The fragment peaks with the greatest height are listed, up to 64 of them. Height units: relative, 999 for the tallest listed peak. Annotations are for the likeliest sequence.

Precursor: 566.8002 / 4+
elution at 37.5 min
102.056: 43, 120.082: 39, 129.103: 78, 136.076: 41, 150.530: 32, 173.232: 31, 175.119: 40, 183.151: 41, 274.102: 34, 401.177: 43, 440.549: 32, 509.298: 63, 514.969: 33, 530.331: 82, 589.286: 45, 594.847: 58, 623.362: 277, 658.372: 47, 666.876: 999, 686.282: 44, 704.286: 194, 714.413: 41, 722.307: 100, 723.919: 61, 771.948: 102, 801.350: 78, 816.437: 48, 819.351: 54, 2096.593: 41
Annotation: 175.119 y1 | 530.331 y8++ | 594.847 y9++ | 623.362 y10++ | 666.876 y11++ | 771.948 y13++ | 514.969 y13+++ | 722.307 b6 | 819.351 b7 | 658.372 y11-NH3++ | 714.413 y12-H2O++ | 704.286 b6-H2O | 801.350 b7-H2O | 401.177 b7-H2O++ | 102.056 a1 | 120.082 immonium F | 136.076 immonium Y
Potential peptides:
1. EGEKYDPLSGELIRFLNQR, 90%
Modifications: none | Mass error: +5.3 ppm | Intensity explained: 81% | Cleavages seen: 7 of 18 | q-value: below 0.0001 | Source protein: glycerol-3-phosphate dehydrogenase (DEACI_1301, A0A8S0W2E3) | Location: 495-513 | Organism: Acididesulfobacillus acetoxydans | Observed mass: 2263.172 Da

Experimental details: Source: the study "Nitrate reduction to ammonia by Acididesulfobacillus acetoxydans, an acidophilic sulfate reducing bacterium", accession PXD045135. Organism of origin: Acididesulfobacillus acetoxydans. Sample conditions: strain: DSM 29876; material: cells; medium: anoxic basal medium with glycerol and yeast extract; time: mid-exponential phase; treatment: nitrate as electron acceptor (20 mM nitrate). Proteins were digested with trypsin. Setup: Orbitrap Exploris 480, HCD.